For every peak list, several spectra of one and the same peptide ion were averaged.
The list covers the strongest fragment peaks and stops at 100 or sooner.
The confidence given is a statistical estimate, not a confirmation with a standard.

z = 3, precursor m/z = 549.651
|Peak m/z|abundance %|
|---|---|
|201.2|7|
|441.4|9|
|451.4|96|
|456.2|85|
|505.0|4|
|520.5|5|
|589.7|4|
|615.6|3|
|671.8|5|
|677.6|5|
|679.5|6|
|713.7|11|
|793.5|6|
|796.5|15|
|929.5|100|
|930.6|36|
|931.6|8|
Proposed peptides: {"[+304.2054]-LTC[+57.0215]SYPGIK[+304.2054]": "very high"}
Formula: C60[13C]14H123N17[15N]2O20S | Intensity explained: 85% | Protein match: Phosphoribulokinase, chloroplastic (At1g32060, P25697) | Organism: Arabidopsis thaliana
Peak assignments: 441.4 = y5(2+), 451.4 = y1, 456.2 = b5-H2O(2+), 505.0 = b6-H2O(2+), 589.7 = b8-H2O(2+), 615.6 = y8(2+), 679.5 = b3, 929.5 = b5, 930.6 = b5+i

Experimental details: The sample was prepared from Arabidopsis thaliana. The method of fragmentation was CID. Fragment tolerance: 0.5 m/z.